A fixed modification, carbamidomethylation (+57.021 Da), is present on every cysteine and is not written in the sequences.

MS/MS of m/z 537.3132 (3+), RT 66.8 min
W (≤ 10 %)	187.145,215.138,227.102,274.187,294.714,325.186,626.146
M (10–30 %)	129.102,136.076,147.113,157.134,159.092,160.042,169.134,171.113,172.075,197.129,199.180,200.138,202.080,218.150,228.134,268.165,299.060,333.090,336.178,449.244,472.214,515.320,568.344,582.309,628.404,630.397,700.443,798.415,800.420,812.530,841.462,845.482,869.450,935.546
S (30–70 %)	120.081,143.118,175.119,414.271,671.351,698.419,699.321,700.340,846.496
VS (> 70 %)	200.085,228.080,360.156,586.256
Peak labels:
mz,ion
147.113,y1 +K
218.150,y2 +A
414.271,y4 +PV
515.320,y5 +T
628.404,y6 +L
812.530,y8 +AL
472.214,b4
586.256,b5 +N
798.415,b7 +LV
869.450,b8 +A
129.102,y1-H2O
200.138,y2-H2O
268.165,internal PVA
Candidate: ERADNLVALLTPVAK [confident]
Mods: none
Theoretical neutral mass: 1608.9199 Da
Intensity explained: 26%
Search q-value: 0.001
Observed mass: 1608.918 Da

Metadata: The enzyme used for digestion was trypsin. Note that the data were acquired on Q Exactive with HCD fragmentation.